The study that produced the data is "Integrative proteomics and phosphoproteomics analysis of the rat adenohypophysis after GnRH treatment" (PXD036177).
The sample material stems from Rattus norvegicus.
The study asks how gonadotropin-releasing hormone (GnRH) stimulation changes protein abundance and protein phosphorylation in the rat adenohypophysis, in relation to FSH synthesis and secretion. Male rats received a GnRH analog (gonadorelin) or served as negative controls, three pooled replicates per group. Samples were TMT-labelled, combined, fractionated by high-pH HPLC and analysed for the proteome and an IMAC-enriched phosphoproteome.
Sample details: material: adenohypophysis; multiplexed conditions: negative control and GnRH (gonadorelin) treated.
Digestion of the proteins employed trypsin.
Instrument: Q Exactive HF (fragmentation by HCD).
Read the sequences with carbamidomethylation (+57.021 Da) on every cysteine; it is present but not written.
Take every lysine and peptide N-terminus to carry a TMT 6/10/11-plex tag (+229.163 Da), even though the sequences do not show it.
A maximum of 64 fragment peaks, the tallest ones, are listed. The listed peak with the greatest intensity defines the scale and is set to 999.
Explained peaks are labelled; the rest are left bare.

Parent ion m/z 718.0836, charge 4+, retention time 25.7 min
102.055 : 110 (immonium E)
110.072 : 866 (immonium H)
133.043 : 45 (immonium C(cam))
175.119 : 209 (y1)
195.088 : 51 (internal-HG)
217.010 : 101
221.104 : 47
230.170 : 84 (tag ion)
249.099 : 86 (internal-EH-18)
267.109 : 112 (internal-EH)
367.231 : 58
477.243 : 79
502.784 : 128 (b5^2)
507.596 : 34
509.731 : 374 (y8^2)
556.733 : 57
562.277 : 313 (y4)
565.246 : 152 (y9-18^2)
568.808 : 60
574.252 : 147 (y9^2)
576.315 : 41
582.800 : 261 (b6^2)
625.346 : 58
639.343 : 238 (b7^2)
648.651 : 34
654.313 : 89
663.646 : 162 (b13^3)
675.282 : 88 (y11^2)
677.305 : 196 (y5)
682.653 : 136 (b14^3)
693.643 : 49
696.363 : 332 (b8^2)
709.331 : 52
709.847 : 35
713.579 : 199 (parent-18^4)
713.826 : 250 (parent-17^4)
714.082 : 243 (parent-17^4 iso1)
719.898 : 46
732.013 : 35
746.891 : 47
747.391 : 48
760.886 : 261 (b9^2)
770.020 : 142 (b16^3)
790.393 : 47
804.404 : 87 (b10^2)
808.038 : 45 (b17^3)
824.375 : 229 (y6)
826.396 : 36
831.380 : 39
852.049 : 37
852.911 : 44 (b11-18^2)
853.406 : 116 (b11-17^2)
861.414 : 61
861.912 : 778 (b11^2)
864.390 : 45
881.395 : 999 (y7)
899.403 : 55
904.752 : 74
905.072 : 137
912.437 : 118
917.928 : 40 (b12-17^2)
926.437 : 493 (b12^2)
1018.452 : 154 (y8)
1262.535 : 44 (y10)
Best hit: KAGCECLNESDEHGFDNCLR (99%)
Modified residues: only the fixed ones; Calculated mass: 2868.2995 Da; Backbone bonds with an ion: 14 of 19; Source protein: Thioredoxin-like protein 1 (Txnl1, Q920J4); Protein positions: 132-151; Neutral mass: 2868.305 Da; Stretches of unproven order: K1-E5, C18-L19